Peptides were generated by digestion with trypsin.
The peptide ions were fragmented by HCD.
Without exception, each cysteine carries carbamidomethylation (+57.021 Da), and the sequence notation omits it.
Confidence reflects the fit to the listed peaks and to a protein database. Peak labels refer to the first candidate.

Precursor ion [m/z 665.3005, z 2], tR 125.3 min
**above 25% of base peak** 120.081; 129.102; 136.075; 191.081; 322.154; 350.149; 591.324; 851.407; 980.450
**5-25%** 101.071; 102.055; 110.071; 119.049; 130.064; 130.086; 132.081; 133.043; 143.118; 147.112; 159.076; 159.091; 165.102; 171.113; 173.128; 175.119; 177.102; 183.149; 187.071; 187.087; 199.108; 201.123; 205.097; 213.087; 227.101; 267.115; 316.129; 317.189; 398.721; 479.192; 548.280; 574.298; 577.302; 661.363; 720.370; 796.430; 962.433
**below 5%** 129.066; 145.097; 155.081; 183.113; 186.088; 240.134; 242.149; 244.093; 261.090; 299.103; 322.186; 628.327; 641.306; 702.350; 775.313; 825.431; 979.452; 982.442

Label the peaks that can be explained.
y(1) +R 175.119 | y(2) +F 322.186 | y(5) +PAT 591.324 | y(6) +Q[Deamidated] 720.370 | y(7) +M 851.407 | y(8) +E 980.450 | b(2) +YW 350.149 | b(3) +E 479.192 | y(5)-NH3 574.298 | y(6)-H2O 702.350 | y(8)-H2O 962.433 | a(2) 322.154 | int. Q[Deamidated]P-CO 199.108 | int. Q[Deamidated]P 227.101 | int. EM 261.090 | int. WE 316.129 | immonium E 102.055 | immonium F 120.081 | immonium Y 136.075 | immonium W 159.091

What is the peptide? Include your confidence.
YWEMQ[Deamidated]PATFR
ID confidence: confident

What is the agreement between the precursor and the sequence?
theoretical_mz=665.3003; error=+0.4 ppm.

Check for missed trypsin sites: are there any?
Count: 0.

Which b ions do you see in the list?
b2 and b3.

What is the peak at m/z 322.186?
The ion at m/z 322.186 is y(2), corresponding to the last 2 residues (FR), charge 1+.